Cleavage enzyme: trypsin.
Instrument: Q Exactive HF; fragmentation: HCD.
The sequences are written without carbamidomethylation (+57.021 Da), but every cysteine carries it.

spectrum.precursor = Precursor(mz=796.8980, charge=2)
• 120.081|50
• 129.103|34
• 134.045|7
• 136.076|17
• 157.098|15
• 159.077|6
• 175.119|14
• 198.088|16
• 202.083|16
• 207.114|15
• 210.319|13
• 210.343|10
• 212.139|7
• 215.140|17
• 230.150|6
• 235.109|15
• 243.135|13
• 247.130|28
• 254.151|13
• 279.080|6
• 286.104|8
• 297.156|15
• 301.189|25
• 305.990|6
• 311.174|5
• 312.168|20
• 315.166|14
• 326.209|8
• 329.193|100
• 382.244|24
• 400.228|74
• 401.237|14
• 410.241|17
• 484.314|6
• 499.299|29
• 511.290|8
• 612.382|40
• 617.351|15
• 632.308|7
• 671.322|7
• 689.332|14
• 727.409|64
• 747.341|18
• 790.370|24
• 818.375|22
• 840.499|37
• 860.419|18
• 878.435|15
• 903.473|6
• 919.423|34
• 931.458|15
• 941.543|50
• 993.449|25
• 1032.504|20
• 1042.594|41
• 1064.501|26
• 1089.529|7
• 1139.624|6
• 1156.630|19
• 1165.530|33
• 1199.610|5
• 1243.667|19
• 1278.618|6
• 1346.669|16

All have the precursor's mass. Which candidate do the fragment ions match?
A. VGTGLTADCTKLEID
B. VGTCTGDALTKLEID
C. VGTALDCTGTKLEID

Option A: VGTGLTADCTKLEID. Matching the b and y ions to the spectrum gives 11 for A, 5 for B and 6 for C.

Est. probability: 99%
What each peak is:
129.103 a(2)
134.045 y(1)
157.098 b(2)
230.150 a(3)
247.130 y(2)
297.156 b(4)-H2O
315.166 b(4)
410.241 b(5)-H2O
484.314 int. KLEI
511.290 b(6)-H2O
617.351 y(5)
860.419 y(7)-H2O
878.435 y(7)
993.449 y(8)
1064.501 y(9)
1165.530 y(10)
1199.610 b(12)-H2O
1278.618 y(11)
1346.669 b(13)